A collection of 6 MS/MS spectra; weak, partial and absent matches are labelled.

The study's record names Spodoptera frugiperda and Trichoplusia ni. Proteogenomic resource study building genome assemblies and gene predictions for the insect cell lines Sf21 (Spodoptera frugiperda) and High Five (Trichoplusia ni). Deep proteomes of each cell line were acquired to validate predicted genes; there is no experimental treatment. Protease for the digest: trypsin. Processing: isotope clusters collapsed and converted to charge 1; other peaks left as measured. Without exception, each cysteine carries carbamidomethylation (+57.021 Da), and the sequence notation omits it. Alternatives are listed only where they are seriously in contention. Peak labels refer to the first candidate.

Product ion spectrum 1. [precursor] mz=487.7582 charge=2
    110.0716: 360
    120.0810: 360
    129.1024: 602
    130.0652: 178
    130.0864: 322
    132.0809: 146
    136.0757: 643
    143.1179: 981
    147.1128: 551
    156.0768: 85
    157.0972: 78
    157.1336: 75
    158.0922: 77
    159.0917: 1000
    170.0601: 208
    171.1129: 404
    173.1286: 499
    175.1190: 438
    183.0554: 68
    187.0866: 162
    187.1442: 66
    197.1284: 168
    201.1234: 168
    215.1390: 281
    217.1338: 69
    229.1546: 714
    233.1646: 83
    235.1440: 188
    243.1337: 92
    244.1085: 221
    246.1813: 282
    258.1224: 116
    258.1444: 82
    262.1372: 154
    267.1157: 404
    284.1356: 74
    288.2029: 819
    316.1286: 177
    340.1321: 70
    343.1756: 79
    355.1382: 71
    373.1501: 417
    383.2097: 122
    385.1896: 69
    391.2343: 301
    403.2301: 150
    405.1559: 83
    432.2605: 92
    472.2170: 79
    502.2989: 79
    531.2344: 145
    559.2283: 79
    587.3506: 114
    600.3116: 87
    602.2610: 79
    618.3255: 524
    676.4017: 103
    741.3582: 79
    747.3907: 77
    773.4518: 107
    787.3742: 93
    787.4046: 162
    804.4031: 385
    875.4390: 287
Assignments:
- 147.1128: y1
- 246.1813: y2
- 432.2605: y3
- 618.3255: y5
- 804.4031: y6
- 875.4390: y7
- 171.1129: b2
- 129.1024: y1-H2O
- 130.0864: y1-NH3
- 229.1546: y2-NH3
- 600.3116: y5-H2O
- 787.3742: y6-NH3
- 143.1179: a2
- 343.1756: int GWV
- 355.1382: int WEG-H2O
- 373.1501: int WEG
- 472.2170: int EGWV
- 559.2283: int WEGW
- 159.0917: imm. W
Best hit: VAWEGWVK
Posterior probability: 99%
Modified residues: none
Monoisotopic mass: 973.5022 Da
Precursor error: -0.3 ppm
Matched intensity: 46%
Backbone bonds with an ion: 6 of 7
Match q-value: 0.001

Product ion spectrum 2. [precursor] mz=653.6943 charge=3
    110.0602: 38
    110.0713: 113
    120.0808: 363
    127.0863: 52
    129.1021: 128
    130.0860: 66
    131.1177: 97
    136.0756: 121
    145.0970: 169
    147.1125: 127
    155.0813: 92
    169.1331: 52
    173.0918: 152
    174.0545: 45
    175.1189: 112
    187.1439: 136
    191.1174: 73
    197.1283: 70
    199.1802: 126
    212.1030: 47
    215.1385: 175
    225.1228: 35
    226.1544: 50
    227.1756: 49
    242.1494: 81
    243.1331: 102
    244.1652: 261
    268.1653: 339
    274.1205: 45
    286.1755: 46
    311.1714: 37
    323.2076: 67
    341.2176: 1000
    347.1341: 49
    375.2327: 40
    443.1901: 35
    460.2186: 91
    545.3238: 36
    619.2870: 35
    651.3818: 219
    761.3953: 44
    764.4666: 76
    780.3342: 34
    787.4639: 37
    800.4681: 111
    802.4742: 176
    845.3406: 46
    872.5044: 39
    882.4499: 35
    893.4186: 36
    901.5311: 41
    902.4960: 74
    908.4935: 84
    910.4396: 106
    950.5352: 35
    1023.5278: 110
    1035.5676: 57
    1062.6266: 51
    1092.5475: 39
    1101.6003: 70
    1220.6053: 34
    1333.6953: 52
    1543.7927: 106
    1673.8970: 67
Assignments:
- 147.1125: y1
- 244.1652: y2
- 341.2176: y3
- 651.3818: y6
- 764.4666: y7
- 901.5311: y8
- 1101.6003: y10
- 1673.8970: y14
- 173.0918: b2
- 286.1755: b3
- 129.1021: y1-H2O
- 130.0860: y1-NH3
- 226.1544: y2-H2O
- 323.2076: y3-H2O
- 1543.7927: y13-NH3
- 155.0813: b2-H2O
- 268.1653: b3-H2O
- 145.0970: a2
- 169.1331: int VP-CO
- 187.1439: int TL-CO
- 197.1283: int VP
- 199.1802: int LL-CO
- 212.1030: int PN
- 215.1385: int TL
- 227.1756: int LL
- 242.1494: int LQ
- 311.1714: int PNV
- 347.1341: int QW[Dioxidation]
- 460.2186: int LQW[Dioxidation]
- 110.0713: imm. H
Best hit: ATLLQW[Dioxidation]LAEHLPNVPPK
Posterior probability: 85%
Close rivals: something unlisted, probability 15%
Modified residues: dioxidation on W6
Monoisotopic mass: 1958.0625 Da
Precursor error: -0.8 ppm
Matched intensity: 63%
Backbone bonds with an ion: 9 of 16
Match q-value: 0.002

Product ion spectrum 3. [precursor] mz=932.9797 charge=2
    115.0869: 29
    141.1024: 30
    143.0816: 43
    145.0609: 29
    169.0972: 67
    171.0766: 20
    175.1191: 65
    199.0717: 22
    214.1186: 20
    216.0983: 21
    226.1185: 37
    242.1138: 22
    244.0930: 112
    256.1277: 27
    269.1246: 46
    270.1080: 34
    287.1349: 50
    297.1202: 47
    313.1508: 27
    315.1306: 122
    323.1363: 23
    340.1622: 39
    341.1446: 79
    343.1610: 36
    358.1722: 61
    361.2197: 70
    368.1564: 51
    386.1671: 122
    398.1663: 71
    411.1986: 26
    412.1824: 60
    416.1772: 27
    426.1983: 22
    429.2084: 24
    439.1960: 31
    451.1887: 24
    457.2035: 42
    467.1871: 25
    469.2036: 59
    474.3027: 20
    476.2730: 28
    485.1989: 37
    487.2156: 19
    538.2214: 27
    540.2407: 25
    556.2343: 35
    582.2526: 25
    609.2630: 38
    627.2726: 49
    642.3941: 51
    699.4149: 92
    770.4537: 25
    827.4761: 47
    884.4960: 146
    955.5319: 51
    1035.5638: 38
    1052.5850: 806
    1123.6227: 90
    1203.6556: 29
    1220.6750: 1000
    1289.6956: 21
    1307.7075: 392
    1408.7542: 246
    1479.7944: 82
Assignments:
- 175.1191: y1
- 361.2197: y3
- 474.3027: y4
- 642.3941: y6
- 699.4149: y7
- 770.4537: y8
- 827.4761: y9
- 884.4960: y10
- 955.5319: y11
- 1052.5850: y12
- 1123.6227: y13
- 1220.6750: y14
- 1307.7075: y15
- 1408.7542: y16
- 1479.7944: y17
- 143.0816: b2
- 315.1306: b4
- 386.1671: b5
- 457.2035: b6
- 1035.5638: y12-NH3
- 1203.6556: y14-NH3
- 1289.6956: y15-H2O
- 297.1202: b4-H2O
- 368.1564: b5-H2O
- 439.1960: b6-H2O
- 540.2407: b7-H2O
- 627.2726: b8-H2O
- 115.0869: a2
- 287.1349: a4
- 358.1722: a5
- 429.2084: a6
- 141.1024: int PA-CO
- 169.0972: int PA
- 226.1185: int PAG
- 244.0930: int AN[Deamidated]G
- 256.1277: int SPA
- 411.1986: int PAGGAG
Best hit: AAN[Deamidated]GAATSPAPAGGAGPALSVR
Posterior probability: 98%
Modified residues: deamidation on N3
Monoisotopic mass: 1863.9439 Da
Precursor error: +0.5 ppm
Matched intensity: 82%
Backbone bonds with an ion: 17 of 21
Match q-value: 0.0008
From protein: LOW QUALITY PROTEIN: uncharacterized protein CG5098 (LOC118264380, A0A9R0F5E8)

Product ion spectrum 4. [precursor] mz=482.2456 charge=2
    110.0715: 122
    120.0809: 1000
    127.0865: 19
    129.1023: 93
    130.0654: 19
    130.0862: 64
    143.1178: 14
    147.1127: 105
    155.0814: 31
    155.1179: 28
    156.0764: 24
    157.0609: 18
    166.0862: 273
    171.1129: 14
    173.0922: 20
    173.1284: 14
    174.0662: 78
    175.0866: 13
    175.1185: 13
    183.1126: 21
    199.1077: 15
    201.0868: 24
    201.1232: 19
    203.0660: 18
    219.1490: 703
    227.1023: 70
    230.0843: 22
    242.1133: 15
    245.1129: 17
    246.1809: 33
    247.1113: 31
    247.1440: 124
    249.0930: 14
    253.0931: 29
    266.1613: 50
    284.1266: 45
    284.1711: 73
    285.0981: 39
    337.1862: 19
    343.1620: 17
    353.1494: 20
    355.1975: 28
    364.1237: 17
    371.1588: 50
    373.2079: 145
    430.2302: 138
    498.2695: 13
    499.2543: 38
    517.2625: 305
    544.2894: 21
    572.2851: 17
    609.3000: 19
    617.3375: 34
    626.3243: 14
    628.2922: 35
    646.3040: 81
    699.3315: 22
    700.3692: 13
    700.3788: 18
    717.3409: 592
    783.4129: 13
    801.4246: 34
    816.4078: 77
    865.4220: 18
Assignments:
- 147.1127: y1
- 373.2079: y3
- 430.2302: y4
- 517.2625: y5
- 646.3040: y6
- 717.3409: y7
- 816.4078: y8
- 247.1440: b2
- 129.1023: y1-H2O
- 130.0862: y1-NH3
- 355.1975: y3-H2O
- 499.2543: y5-H2O
- 628.2922: y6-H2O
- 699.3315: y7-H2O
- 219.1490: a2
- 127.0865: int GP-CO
- 143.1178: int VA-CO
- 155.0814: int GP
- 171.1129: int VA
- 173.0922: int AE-CO
- 199.1077: int PE-CO
- 201.0868: int AE
- 227.1023: int PE
- 242.1133: int SGP
- 284.1266: int GPE
- 371.1588: int ESGP
- 120.0809: imm. F
Best hit: FVAESGPEK
Posterior probability: 90%
Modified residues: none
Monoisotopic mass: 962.4709 Da
Precursor error: +5.9 ppm
Matched intensity: 76%
Backbone bonds with an ion: 7 of 8
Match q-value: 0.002

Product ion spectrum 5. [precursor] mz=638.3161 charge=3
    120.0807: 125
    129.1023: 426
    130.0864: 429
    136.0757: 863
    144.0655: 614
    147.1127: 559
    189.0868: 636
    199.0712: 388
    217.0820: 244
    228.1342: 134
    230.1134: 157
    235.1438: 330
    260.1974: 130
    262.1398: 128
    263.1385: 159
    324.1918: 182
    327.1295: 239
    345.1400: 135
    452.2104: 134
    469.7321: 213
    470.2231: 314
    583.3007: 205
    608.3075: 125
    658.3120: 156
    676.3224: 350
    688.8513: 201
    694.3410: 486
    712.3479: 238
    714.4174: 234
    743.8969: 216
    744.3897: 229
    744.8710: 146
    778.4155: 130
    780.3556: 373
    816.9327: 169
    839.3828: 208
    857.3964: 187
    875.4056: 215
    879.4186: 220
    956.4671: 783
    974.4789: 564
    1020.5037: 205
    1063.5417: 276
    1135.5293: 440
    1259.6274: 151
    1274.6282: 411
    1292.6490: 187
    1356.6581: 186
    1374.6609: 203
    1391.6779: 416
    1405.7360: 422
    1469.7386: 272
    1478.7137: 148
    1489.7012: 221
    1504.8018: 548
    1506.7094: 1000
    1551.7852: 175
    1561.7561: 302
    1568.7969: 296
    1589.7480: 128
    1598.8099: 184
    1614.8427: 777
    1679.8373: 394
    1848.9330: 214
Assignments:
- 147.1127: y1
- 260.1974: y2
- 608.3075: y5
- 778.4155: y7
- 1356.6581: y12
- 1469.7386: y13
- 1568.7969: y14
- 217.0820: b2
- 345.1400: b3
- 1135.5293: b10
- 1506.7094: b14
- 129.1023: y1-H2O
- 130.0864: y1-NH3
- 714.4174: y7-CH4SO
- 1292.6490: y12-CH4SO
- 1405.7360: y13-CH4SO
- 1504.8018: y14-CH4SO
- 1551.7852: y14-NH3
- 1679.8373: y15-NH3
- 199.0712: b2-H2O
- 327.1295: b3-H2O
- 1374.6609: b13-H2O
- 1489.7012: b14-NH3
- 1589.7480: b15-CH4SO
- 189.0868: a2
- 1478.7137: a14
Best hit: DTQVINVVLDGLSNM[Oxidation]LK with a calcium ion in place of two protons (+37.947 Da); the site is not settled
Posterior probability: 90%

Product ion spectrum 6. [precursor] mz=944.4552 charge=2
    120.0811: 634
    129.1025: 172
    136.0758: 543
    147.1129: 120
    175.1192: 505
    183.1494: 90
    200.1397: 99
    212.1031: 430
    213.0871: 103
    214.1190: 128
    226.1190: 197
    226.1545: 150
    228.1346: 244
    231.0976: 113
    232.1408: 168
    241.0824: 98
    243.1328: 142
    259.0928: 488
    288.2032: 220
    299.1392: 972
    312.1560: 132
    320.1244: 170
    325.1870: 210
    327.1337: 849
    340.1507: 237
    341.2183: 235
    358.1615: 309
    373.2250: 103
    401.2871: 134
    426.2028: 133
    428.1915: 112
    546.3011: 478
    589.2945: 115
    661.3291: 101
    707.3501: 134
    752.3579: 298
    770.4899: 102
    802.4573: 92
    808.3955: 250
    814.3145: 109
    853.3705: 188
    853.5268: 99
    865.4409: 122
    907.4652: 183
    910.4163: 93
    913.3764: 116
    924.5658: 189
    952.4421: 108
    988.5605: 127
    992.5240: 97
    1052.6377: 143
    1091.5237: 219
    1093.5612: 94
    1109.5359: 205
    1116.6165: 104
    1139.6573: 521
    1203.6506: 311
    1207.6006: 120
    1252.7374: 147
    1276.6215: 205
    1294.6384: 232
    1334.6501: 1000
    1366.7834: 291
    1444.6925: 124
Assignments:
- 175.1192: y1
- 546.3011: y5
- 661.3291: y6
- 808.3955: y7
- 907.4652: y8
- 1109.5359: y9
- 1334.6501: y11
- 327.1337: b2
- 426.2028: b3
- 1091.5237: y9-H2O
- 1444.6925: y12-H2O
- 299.1392: a2
- 200.1397: int VQ-CO
- 214.1190: int VN
- 226.1190: int QP
- 228.1346: int VQ
- 325.1870: int VQP
- 428.1915: int PQW[Oxidation]
- 120.0811: imm. F
- 136.0758: imm. Y
Best hit: YYVQPQW[Oxidation]VFDSVNAR
Posterior probability: 75%
Close rivals: something unlisted, probability 25%